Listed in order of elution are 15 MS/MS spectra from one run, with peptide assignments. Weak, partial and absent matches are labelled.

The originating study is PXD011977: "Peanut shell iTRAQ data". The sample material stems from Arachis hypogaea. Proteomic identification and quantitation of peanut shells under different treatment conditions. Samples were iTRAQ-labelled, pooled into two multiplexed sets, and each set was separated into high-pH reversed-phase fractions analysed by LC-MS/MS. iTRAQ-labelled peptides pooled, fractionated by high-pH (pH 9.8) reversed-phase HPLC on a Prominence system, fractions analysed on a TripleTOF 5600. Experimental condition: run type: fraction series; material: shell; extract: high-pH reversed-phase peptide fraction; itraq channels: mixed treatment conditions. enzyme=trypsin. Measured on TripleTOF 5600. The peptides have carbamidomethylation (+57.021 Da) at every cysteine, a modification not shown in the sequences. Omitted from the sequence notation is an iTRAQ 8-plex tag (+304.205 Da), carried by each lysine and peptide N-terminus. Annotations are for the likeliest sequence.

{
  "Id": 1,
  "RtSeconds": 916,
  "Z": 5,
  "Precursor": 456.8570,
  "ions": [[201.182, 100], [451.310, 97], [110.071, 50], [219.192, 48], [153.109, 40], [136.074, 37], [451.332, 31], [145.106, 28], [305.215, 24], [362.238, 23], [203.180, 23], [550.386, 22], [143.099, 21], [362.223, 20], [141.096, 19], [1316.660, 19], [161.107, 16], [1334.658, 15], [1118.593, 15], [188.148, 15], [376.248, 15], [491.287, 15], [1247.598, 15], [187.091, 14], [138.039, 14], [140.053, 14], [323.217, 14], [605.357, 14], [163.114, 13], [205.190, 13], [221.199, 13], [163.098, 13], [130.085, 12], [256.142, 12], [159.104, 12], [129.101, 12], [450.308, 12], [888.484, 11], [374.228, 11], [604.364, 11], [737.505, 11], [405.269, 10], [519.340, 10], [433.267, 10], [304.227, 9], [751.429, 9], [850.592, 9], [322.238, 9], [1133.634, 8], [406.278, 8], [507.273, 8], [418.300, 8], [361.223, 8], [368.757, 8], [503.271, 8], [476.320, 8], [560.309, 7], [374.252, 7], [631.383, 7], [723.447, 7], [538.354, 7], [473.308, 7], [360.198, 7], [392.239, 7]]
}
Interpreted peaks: y1 +K = 451.310 | y2 +V = 550.386 | y6²⁺ = 473.308 | b1 +G = 362.238 | b3 +IE = 604.364 | b4 +F = 751.429 | b5 +H = 888.484 | b7 +TE = 1118.593 | b8 +E = 1247.598 | b9 +S = 1334.658 | b9-H2O = 1316.660 | Imm-H = 110.071 | whole tag = 305.215
Possible peptides:
* GIEFHTEESPQAVVK picked at isotope +1: 99%
PTMs: only the fixed ones
Molecular formula: C88[13C]14H163N25[15N]2O31
Bonds covered: 9 of 14
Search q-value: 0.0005
Residues the ladder does not order: I2-E3, T6-E7, P10-V13

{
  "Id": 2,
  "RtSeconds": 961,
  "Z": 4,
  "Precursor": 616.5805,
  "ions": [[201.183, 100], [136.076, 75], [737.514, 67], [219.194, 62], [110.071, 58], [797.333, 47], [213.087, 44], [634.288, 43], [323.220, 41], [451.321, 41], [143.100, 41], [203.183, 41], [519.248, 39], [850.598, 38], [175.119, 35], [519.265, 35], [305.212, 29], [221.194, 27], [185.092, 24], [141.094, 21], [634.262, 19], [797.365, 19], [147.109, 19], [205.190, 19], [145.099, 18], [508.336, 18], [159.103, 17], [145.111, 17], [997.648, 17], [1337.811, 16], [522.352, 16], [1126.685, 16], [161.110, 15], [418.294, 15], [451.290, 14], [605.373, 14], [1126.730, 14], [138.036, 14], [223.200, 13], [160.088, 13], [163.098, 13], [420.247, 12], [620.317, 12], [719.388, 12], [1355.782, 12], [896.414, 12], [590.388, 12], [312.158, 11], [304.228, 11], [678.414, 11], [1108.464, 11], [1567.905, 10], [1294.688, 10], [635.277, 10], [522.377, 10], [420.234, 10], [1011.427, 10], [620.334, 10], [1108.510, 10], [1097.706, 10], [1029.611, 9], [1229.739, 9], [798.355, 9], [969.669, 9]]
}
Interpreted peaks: y1 +R = 175.119 | y4 +NTE = 519.248 | y5 +N(deam) = 634.288 | y6 +Y = 797.333 | y7 +V = 896.414 | y8 +D = 1011.427 | y9 +P = 1108.510 | b1 +K = 737.514 | b2 +I = 850.598 | b3 +F = 997.648 | b4 +E = 1126.730 | b6²⁺ +TQ = 678.414 | b8 +PD = 1567.905 | y13-H2O²⁺ = 798.355 | b5-H2O²⁺ = 605.373 | b6-H2O = 1337.811 | a3 = 969.669 | internal PDV = 312.158 | Imm-Y = 136.076 | whole tag = 305.212
Possible peptides:
* KIFETQPDVYN(deam)NTER: 95%
PTMs: deamidation on N11
Molecular formula: C95[13C]14H171N27[15N]2O35
Bonds covered: 11 of 14
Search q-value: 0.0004
Residues the ladder does not order: T5-Q6, N12-E14

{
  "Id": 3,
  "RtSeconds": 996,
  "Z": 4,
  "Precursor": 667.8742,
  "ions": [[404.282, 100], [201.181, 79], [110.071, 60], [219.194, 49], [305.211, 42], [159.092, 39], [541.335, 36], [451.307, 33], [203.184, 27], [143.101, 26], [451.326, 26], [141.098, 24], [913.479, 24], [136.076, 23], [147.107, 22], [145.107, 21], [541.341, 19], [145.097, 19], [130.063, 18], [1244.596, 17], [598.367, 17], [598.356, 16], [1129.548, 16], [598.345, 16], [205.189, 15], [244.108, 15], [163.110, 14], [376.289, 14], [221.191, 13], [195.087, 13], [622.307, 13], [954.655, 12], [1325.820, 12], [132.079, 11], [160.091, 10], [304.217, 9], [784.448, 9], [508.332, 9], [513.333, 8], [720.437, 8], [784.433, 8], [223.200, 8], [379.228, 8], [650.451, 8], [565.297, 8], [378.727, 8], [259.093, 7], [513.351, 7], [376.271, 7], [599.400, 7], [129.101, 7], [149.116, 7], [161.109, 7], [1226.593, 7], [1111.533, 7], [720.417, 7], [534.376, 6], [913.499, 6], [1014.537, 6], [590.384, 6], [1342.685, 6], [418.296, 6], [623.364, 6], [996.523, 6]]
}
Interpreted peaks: y1 +K = 451.326 | y3 +AK = 954.655 | y4²⁺ +I = 534.376 | y6 +EE = 1325.820 | b1 +V = 404.282 | b2 +H = 541.341 | b3 +G = 598.356 | b4 +W = 784.448 | b5 +E = 913.479 | b6 +T = 1014.537 | b7 +D = 1129.548 | b8²⁺ +N = 622.307 | b9 +V = 1342.685 | y5-NH3²⁺ = 590.384 | b6-H2O = 996.523 | b7-H2O = 1111.533 | b8-NH3 = 1226.593 | a1 = 376.289 | a2 = 513.351 | Imm-H = 110.071 | Imm-W = 159.092 | whole tag = 305.211
Possible peptides:
* VHGWETDNVEEIAKK picked at isotope +1: 95%
* VHGWETDN(deam)VEEIAKK: 5%
PTMs: only the fixed ones
Molecular formula: C98[13C]21H191N30[15N]3O35
Bonds covered: 12 of 14
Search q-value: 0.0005
Residues the ladder does not order: A13-K14

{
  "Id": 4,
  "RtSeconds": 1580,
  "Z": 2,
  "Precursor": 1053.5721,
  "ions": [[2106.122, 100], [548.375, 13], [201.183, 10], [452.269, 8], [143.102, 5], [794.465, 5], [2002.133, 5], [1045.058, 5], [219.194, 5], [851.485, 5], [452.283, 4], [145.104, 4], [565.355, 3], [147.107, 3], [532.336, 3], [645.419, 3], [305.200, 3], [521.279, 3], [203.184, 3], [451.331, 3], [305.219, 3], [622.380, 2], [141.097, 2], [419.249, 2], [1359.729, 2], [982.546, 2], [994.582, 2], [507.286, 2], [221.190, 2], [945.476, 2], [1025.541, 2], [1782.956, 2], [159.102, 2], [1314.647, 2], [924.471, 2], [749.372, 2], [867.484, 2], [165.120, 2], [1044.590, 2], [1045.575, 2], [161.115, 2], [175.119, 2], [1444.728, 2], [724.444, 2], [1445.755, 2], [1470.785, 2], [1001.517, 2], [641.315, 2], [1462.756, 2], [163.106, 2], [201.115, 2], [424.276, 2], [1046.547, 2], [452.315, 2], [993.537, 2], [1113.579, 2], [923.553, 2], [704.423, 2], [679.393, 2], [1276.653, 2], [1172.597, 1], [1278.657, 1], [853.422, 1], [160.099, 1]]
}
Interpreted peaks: y2 +PK = 548.375 | y5 +MMN = 924.471 | y6 +T = 1025.541 | b1 +F = 452.283 | b2 +I = 565.355 | b3 +G = 622.380 | b5 +TA = 794.465 | b6 +G = 851.485 | a1 = 424.276
Possible peptides:
* FIGTAGAASTMMNPK picked at isotope +1: 80%

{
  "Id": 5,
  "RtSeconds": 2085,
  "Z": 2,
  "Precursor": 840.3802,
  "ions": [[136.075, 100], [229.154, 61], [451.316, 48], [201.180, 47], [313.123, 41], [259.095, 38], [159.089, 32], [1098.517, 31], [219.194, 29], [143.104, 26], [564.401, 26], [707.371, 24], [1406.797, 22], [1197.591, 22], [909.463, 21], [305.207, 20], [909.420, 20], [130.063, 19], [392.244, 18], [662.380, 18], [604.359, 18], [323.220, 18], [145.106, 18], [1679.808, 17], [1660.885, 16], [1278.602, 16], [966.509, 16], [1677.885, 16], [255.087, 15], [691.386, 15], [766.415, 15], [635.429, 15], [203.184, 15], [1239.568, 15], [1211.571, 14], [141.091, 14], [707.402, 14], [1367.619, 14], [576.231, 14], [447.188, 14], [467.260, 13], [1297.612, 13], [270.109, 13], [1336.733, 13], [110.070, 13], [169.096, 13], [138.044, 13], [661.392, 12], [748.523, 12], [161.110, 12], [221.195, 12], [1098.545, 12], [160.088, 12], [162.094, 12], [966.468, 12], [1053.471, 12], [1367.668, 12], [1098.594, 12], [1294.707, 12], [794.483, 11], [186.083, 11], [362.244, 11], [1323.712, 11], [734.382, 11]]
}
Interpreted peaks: y2 +YM = 313.123 | b1 +S = 392.244 | b4 +SLD = 707.402 | b6 +SN(deam) = 909.463 | b7 +G = 966.468 | b9 +SW = 1239.568 | b11 +GA = 1367.619 | b10-H2O = 1278.602 | Imm-Y = 136.075 | Imm-W = 159.089
Possible peptides:
* SSLDSN(deam)GSWGAYM: 30%

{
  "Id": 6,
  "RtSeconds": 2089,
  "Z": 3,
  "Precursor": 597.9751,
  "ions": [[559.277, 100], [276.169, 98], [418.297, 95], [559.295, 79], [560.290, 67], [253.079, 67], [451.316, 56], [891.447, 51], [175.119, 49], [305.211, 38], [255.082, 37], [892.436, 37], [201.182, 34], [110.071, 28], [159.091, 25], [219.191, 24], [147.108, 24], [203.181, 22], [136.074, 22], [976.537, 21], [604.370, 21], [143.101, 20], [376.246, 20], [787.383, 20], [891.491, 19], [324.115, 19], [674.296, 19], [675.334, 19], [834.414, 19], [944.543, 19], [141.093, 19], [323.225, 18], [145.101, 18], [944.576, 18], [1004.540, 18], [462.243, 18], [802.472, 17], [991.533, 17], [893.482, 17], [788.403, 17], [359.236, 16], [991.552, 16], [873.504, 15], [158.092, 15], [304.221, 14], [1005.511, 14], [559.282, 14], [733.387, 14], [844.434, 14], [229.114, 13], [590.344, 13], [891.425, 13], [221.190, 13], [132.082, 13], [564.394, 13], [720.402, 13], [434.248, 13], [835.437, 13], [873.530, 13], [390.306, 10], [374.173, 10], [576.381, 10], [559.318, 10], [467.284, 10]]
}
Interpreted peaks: y1 +R = 175.119 | y2 +T = 276.169 | y5 +PAD = 559.282 | y7 +ID = 787.383 | b1 +L = 418.297 | b2 +W = 604.370 | b4 +DD = 834.414 | b5 +G = 891.447 | b6 +I = 1004.540 | y1-NH3 = 158.092 | y3-NH3 = 374.173 | a1 = 390.306 | a2 = 576.381 | a6 = 976.537 | Imm-W = 159.091 | whole tag = 305.211 | y5+i = 560.290
Possible peptides:
* LWDDGIIDPADTR picked at isotope +1: 99%
PTMs: only the fixed ones
Molecular formula: C72[13C]7H123N20[15N]O26
Bonds covered: 8 of 12
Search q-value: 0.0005
Residues the ladder does not order: I7-D8, P9-D11

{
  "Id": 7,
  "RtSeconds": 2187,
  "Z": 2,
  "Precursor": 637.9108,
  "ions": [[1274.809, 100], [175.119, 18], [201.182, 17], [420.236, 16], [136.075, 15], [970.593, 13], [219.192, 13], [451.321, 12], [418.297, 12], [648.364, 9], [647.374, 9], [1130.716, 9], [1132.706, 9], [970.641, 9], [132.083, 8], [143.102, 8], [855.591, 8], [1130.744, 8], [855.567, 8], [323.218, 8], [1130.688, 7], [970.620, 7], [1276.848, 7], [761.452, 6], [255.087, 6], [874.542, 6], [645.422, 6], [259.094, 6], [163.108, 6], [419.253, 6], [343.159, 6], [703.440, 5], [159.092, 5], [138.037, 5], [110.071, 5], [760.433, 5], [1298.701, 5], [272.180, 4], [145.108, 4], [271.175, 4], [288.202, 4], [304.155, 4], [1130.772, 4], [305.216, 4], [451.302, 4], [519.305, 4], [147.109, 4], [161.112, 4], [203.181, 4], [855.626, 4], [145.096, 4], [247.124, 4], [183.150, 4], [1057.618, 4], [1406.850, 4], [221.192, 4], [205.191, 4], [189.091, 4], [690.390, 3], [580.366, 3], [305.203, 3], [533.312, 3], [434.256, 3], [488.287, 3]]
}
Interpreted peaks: y1 +R = 175.119 | y2 +L = 288.202 | y7 = 855.567 | b1 +N = 419.253 | b3 +LL = 645.422 | y2-NH3 = 271.175
Possible peptides:
* NLLILDLR picked at isotope +1: 35%

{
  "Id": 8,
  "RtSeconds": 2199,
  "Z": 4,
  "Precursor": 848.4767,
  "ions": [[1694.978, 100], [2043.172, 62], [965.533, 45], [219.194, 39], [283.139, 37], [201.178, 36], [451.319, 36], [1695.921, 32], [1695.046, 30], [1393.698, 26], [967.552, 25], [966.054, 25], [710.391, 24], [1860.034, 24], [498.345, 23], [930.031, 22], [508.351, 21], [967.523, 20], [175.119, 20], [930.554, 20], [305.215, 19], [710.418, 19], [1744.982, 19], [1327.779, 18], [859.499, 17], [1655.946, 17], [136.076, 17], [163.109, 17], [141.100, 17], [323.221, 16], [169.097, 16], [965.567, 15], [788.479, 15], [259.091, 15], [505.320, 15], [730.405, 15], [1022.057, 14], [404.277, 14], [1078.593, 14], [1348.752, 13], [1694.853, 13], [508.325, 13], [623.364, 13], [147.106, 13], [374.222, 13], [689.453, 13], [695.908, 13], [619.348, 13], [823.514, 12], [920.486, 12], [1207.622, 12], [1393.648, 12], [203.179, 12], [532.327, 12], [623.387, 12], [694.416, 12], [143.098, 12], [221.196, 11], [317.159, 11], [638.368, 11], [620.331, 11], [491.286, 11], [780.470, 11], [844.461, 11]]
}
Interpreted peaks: y1 +K = 451.319 | y3 +N(deam)G = 623.364 | y4 +S = 710.391 | y7 +SGL = 967.523 | y11 = 1348.752 | b2 +SL = 505.320 | b4 +LA = 689.453 | b10²⁺ = 695.908 | b14 = 1744.982 | b15²⁺ +N = 930.031 | b16²⁺ +A = 965.533 | b17 +I = 2043.172 | b13-H2O = 1655.946 | internal PAN = 283.139
Possible peptides:
* SLLATAERPFPVSANAIPANVSGLSN(deam)GK: 85%
PTMs: deamidation on N26
Molecular formula: C136[13C]14H248N40[15N]2O46
Bonds covered: 11 of 27
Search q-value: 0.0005
Residues the ladder does not order: S1-L2, L3-A4, T5-F10, P11-A14, P18-V21, S22-L24, N26-G27

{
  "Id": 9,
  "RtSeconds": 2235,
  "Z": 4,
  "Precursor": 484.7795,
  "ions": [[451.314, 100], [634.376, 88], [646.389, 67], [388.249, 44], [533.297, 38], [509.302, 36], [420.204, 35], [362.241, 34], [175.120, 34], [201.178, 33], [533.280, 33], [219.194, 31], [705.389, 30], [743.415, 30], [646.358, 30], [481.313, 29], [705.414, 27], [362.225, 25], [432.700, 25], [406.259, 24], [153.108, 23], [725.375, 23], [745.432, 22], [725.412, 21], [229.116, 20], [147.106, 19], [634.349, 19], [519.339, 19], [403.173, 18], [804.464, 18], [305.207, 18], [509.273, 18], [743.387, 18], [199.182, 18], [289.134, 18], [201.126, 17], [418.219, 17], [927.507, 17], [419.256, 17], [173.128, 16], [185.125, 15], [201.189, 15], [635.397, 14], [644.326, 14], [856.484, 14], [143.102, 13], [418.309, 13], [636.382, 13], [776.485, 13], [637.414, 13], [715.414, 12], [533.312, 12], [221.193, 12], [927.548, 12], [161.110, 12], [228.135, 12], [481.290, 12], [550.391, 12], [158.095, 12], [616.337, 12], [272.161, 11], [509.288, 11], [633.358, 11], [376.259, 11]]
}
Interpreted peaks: y1 +K = 451.314 | y2 +V = 550.391 | y3 +S = 637.414 | b1 +G = 362.241 | b2 +F = 509.302 | b4 +FS = 743.415 | b5 +I = 856.484 | b6 +A = 927.507 | y11-H2O²⁺ = 705.389 | a2 = 481.313 | internal SIA = 272.161
Possible peptides:
* GFFSIALSGN(deam)SVK: 80%
* GFFSIALSGNSVK picked at isotope +1: 10%

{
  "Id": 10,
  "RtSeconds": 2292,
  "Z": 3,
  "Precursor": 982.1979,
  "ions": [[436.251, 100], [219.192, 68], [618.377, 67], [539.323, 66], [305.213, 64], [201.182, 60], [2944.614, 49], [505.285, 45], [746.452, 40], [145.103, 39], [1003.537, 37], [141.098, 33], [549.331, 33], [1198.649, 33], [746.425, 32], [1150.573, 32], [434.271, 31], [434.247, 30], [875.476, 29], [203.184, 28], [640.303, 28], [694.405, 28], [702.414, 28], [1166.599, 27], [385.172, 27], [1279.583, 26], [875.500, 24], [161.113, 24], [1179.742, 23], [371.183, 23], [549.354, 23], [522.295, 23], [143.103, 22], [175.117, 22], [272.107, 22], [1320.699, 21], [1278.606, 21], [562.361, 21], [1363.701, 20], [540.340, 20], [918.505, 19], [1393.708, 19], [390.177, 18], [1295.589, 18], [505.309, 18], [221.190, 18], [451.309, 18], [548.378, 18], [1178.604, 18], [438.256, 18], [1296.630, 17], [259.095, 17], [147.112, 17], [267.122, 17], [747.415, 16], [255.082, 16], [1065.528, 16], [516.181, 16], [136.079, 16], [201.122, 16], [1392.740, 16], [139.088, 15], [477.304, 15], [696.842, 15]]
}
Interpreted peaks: y3 +EKN = 694.405 | b2 +EA = 505.285 | b3 +I = 618.377 | b4 +Q = 746.425 | b5 +E = 875.476 | b6 +Q = 1003.537 | b7 +M(ox) = 1150.573 | a2 = 477.304 | whole tag = 305.213
Possible peptides:
* EAIQEQM(ox)EIFLLQEQVEKN picked at isotope +1: 85%
PTMs: oxidation on M7
Molecular formula: C115[13C]14H211N31[15N]2O42S
Bonds covered: 7 of 18
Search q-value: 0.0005
Residues the ladder does not order: E1-A2, E8-V16, E17-N19

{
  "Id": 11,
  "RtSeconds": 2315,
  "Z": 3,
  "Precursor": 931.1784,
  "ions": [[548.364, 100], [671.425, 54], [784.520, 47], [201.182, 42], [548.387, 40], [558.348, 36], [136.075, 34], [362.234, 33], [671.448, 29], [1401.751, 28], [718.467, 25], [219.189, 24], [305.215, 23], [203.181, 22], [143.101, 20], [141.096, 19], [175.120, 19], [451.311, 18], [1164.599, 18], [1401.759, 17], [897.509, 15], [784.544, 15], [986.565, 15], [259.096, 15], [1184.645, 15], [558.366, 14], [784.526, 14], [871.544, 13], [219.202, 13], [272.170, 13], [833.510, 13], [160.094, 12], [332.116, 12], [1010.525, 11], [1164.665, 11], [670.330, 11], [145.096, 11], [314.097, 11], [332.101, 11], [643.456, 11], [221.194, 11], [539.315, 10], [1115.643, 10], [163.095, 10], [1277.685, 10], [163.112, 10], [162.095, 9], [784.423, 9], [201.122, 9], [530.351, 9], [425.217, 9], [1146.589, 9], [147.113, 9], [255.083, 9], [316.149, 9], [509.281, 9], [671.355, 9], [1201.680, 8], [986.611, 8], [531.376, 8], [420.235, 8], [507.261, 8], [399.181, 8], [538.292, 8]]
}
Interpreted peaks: y1 +K = 451.311 | y2 +P = 548.364 | y4 +GL = 718.467 | y5 +N(deam) = 833.510 | y8 +N(deam)SE = 1164.599 | y9 +L = 1277.685 | b1 +G = 362.234 | b3 +PV = 558.348 | b4 +L = 671.448 | b5 +L = 784.526 | b6 +S = 871.544 | b7 +D = 986.565 | b8 +E = 1115.643 | b11 +SQA = 1401.751 | y8-H2O = 1146.589 | b9-H2O = 1184.645 | a3 = 530.351 | internal LSD = 316.149
Possible peptides:
* GPVLLSDESQALLN(deam)SEN(deam)GLPK: 98%
PTMs: deamidation on N14 and deamidation on N17
Molecular formula: C108[13C]14H203N29[15N]2O42
Bonds covered: 14 of 20
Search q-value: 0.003
Residues the ladder does not order: P2-V3, S9-A11, N14-E16, G18-L19

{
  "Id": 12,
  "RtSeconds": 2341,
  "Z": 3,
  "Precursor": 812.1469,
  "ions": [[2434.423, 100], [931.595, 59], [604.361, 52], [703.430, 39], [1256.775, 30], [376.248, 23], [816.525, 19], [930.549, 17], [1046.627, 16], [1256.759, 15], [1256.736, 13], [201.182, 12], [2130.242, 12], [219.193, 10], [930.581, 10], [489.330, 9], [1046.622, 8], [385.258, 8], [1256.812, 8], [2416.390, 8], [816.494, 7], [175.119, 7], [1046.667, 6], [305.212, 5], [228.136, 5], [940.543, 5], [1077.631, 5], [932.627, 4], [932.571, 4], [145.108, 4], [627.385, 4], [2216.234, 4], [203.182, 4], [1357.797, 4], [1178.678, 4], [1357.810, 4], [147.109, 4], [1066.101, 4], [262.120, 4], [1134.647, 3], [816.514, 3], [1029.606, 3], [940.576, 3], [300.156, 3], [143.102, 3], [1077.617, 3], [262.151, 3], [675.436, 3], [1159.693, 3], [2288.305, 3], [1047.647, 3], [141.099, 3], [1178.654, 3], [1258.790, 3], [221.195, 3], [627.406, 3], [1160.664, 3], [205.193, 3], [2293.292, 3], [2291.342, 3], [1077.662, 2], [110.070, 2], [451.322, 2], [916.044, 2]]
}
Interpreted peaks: y1 +R = 175.119 | y3 +PI = 385.258 | y5 +NK = 931.595 | y6 +N(deam) = 1046.627 | y7 +L = 1159.693 | y8 +P = 1256.759 | y9 +T = 1357.810 | y13²⁺ = 916.044 | b1 +A = 376.248 | b2 +I = 489.330 | b3 +D = 604.361 | b4 +V = 703.430 | b5 +L = 816.514 | b6 +N = 930.549 | b7 +F = 1077.631 | b8 +T = 1178.678 | y6-NH3 = 1029.606 | b8-H2O = 1160.664 | b14-NH3 = 2130.242 | a4 = 675.436 | p = 2434.423 | internal LN = 228.136 | internal NF = 262.120 | whole tag = 305.212
Possible peptides:
* AIDVLNFTPLN(deam)NKPIR: 45%
* ALDVLNFTPLN(deam)NKPIR: 45%

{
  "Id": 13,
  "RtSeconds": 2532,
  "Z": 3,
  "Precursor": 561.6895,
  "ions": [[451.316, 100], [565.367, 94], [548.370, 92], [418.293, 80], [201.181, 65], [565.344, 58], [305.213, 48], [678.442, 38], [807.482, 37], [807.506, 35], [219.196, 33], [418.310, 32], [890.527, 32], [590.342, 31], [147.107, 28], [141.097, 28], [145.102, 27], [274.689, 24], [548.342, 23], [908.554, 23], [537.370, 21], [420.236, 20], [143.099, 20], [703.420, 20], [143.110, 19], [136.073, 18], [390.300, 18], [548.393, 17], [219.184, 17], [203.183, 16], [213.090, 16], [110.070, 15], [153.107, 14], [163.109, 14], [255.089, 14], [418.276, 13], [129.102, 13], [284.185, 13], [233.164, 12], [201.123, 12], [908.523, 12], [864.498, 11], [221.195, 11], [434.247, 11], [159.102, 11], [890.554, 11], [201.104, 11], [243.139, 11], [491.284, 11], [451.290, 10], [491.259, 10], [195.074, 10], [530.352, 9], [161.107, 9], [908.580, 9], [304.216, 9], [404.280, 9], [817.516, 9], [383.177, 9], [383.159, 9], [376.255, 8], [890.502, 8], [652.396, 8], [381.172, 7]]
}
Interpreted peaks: y1 +K = 451.316 | y2 +P = 548.370 | y2²⁺ = 274.689 | b1 +I = 418.293 | b2 +F = 565.367 | b3 +I = 678.442 | b4 +E = 807.482 | b5 +T = 908.554 | b5-H2O = 890.527 | a1 = 390.300 | a2 = 537.370 | whole tag = 305.213
Possible peptides:
* IFIETILPK picked at isotope +1: 90%
PTMs: only the fixed ones
Molecular formula: C67[13C]14H136N16[15N]2O19
Bonds covered: 7 of 8
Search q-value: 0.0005
Residues the ladder does not order: none

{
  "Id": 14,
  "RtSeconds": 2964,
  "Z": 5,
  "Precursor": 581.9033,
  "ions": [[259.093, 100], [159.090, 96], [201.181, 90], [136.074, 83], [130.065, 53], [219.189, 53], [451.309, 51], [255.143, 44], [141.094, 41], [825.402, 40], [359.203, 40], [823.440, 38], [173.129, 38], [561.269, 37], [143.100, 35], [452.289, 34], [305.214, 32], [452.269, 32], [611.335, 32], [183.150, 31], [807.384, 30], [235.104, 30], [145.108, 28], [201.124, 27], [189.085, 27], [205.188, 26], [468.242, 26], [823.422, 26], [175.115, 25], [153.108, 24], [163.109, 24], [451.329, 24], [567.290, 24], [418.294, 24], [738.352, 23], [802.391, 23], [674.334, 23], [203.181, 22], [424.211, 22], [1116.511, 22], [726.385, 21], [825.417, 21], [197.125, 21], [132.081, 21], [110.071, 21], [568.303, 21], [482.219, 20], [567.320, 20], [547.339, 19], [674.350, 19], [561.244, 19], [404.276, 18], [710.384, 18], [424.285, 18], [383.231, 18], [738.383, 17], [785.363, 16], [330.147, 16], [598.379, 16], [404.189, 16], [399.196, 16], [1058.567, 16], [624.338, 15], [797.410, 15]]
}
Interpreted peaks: y1 +K = 451.329 | y3 +DC = 726.385 | y4 +P = 823.422 | b1 +F = 452.289 | b2 +N(deam) = 567.320 | b3 +G = 624.338 | b4 +N = 738.383 | b5 +S = 825.402 | b7 +YQ = 1116.511 | b5-H2O = 807.384 | a1 = 424.285 | a4 = 710.384 | Imm-Y = 136.074 | Imm-W = 159.090
Possible peptides:
* FN(deam)GNSYQLPAWSVSILPDCK: 80%

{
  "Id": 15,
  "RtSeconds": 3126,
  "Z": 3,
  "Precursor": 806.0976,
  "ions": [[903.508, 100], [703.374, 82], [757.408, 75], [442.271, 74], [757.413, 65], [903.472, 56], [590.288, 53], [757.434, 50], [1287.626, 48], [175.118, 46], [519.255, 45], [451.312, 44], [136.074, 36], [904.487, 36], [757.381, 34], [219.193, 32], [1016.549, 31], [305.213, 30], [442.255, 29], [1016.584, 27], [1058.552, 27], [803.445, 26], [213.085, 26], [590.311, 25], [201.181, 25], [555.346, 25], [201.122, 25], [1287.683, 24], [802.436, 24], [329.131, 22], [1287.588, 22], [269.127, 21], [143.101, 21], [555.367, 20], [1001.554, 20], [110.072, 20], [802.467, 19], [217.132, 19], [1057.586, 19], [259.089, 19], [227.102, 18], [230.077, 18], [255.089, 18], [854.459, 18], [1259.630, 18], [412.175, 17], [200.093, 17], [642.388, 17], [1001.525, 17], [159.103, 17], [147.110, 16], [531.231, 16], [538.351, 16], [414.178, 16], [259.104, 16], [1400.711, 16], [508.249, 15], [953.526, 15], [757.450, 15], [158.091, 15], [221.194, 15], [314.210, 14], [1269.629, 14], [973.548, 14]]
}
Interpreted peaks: y1 +R = 175.118 | y5 = 519.255 | y6 +A = 590.288 | y7 +I = 703.374 | y8 +V = 802.436 | y9 +T = 903.472 | y10 +L = 1016.584 | b1 +H = 442.271 | b2 +L = 555.346 | b3 +S = 642.388 | b4 +D = 757.413 | b5 +P = 854.459 | b6 +F = 1001.525 | b7 +G = 1058.552 | b9 +NN(deam) = 1287.626 | b10 +L = 1400.711 | b11²⁺ +L = 757.408 | y1-NH3 = 158.091 | b9-H2O = 1269.629 | a9 = 1259.630 | internal LS = 201.122 | internal DP = 213.085 | internal NN(deam) = 230.077 | internal LTV = 314.210 | Imm-H = 110.072 | whole tag = 305.213
Possible peptides:
* HLSDPFGNN(deam)LLTVIAGSAER: 65%
* HLSDPFGN(deam)NLLTVIAGSAER: 35%